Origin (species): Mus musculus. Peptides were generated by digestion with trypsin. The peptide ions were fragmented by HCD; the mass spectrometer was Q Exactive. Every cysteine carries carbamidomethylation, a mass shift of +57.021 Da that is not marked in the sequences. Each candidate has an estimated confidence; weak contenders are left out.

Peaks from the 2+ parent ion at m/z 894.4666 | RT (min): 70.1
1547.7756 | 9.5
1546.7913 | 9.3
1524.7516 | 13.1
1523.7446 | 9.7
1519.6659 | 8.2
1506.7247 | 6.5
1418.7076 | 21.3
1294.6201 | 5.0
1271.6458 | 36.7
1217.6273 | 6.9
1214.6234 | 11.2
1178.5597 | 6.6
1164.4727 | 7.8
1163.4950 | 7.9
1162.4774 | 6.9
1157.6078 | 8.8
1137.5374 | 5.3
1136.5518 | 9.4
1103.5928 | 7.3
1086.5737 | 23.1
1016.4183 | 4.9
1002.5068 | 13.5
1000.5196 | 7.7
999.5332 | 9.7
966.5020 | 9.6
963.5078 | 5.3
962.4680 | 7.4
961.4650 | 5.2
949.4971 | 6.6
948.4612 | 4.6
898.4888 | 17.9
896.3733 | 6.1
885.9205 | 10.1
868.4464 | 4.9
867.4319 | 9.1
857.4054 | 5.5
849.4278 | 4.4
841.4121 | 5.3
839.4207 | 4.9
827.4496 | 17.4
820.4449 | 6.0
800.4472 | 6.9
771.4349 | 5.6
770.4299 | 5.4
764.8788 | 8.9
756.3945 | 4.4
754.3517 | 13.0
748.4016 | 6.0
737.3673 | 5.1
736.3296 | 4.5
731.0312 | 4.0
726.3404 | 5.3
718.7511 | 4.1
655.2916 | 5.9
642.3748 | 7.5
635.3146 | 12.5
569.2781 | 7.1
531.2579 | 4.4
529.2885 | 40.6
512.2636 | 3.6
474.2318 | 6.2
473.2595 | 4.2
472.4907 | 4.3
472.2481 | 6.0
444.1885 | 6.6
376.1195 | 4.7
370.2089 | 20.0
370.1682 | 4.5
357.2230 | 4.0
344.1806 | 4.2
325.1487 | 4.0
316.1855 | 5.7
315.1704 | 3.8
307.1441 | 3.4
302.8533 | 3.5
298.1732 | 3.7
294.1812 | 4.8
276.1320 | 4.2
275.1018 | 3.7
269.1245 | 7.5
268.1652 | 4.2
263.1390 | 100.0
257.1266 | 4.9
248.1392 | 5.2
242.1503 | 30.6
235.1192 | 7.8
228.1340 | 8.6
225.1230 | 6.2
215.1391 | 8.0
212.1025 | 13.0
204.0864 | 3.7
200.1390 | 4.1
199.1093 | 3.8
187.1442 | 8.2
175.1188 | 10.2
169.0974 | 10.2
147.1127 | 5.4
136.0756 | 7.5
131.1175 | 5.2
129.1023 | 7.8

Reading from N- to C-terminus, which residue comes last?
Arginine (R)

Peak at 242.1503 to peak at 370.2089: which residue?
gap=128.0586; residue=glutamine (Q); residue mass=128.0586

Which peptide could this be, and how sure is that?
1) LQQFGGASTAGGALPWAR | near certain

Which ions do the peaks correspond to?
175.1188: y1
225.1230: b2-NH3
242.1503: b2
257.1266: internal AGGA
370.2089: b3
512.2636: y4-NH3
529.2885: y4
642.3748: y5
764.8788: y16-H2O++
770.4299: y7
827.4496: y8
898.4888: y9
961.4650: b10
999.5332: y10
1086.5737: y11
1157.6078: y12
1214.6234: y13
1271.6458: y14
1418.7076: y15
1524.7516: b16-H2O
1546.7913: y16

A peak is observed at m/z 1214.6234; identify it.
At m/z 1214.6234 the ion is y13, which denotes the last 13 residues (GASTAGGALPWAR), charge 1+.

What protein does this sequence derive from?
SH3 and multiple ankyrin repeat domains protein 1 (Shank1, D3YZU1), residues 1884 to 1901.

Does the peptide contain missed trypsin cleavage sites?
None.

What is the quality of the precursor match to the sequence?
With a calculated m/z of 894.4630, the error comes to +4.0 ppm.